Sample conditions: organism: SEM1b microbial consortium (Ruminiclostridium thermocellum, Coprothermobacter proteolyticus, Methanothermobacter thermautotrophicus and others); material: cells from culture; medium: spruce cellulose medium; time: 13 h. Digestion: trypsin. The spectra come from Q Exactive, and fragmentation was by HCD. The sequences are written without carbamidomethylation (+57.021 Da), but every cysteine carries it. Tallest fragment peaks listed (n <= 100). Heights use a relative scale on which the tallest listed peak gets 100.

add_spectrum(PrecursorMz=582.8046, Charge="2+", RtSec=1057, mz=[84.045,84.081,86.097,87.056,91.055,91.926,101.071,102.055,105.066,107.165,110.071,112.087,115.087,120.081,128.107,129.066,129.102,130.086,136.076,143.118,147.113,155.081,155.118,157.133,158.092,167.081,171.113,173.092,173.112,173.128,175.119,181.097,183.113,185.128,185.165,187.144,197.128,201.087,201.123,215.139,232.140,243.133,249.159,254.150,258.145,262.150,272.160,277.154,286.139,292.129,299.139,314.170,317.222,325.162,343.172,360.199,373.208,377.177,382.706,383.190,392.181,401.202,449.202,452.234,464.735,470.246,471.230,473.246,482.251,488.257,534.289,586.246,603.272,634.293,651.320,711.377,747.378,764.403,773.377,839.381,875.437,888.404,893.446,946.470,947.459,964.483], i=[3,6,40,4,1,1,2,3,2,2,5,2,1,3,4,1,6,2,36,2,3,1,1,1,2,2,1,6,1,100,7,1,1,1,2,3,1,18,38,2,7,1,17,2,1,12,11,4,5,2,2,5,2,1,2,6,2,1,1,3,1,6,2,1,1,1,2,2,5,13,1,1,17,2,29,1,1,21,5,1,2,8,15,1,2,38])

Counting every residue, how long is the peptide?
Peptide length = 10 residues.

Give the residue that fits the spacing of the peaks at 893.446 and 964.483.
The peaks are 71.037 apart, matching alanine (A) with residue mass 71.037.

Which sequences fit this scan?
  SIAELYQQGR, probability 99%

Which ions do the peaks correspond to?
| m/z | ion |
|---|---|
| 84.045 | immonium E-H2O |
| 86.097 | immonium L/I |
| 101.071 | immonium Q |
| 102.055 | immonium E |
| 112.087 | immonium R-NH3 |
| 136.076 | immonium Y |
| 157.133 | int IA-CO |
| 158.092 | y1-NH3 |
| 173.092 | int AE-CO |
| 173.128 | a2 |
| 175.119 | y1 |
| 183.113 | b2-H2O |
| 185.128 | int IA |
| 201.087 | int AE |
| 201.123 | b2 |
| 215.139 | int EL-CO |
| 232.140 | y2 |
| 243.133 | int EL |
| 249.159 | int LY-CO |
| 254.150 | b3-H2O |
| 272.160 | b3 |
| 277.154 | int LY |
| 292.129 | int YQ |
| 314.170 | int IAE |
| 343.172 | y3-NH3 |
| 360.199 | y3 |
| 373.208 | a4 |
| 382.706 | y6^2 |
| 383.190 | b4-H2O |
| 401.202 | b4 |
| 470.246 | y4-H2O |
| 471.230 | y4-NH3 |
| 488.257 | y4 |
| 634.293 | y5-NH3 |
| 651.320 | y5 |
| 747.378 | y6-NH3 |
| 764.403 | y6 |
| 875.437 | y7-H2O |
| 893.446 | y7 |
| 946.470 | y8-H2O |
| 947.459 | y8-NH3 |
| 964.483 | y8 |

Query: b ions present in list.
b2, b3 and b4.

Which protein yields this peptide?
Twitching motility protein (Cthe_0257, A3DC17, Acetivibrio thermocellus), residues 320 to 329.

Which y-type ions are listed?
y1, y2, y3, y4, y5, y6, y7 and y8.

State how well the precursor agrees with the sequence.
That is an error of +1.0 ppm, since the calculated m/z is 582.8040.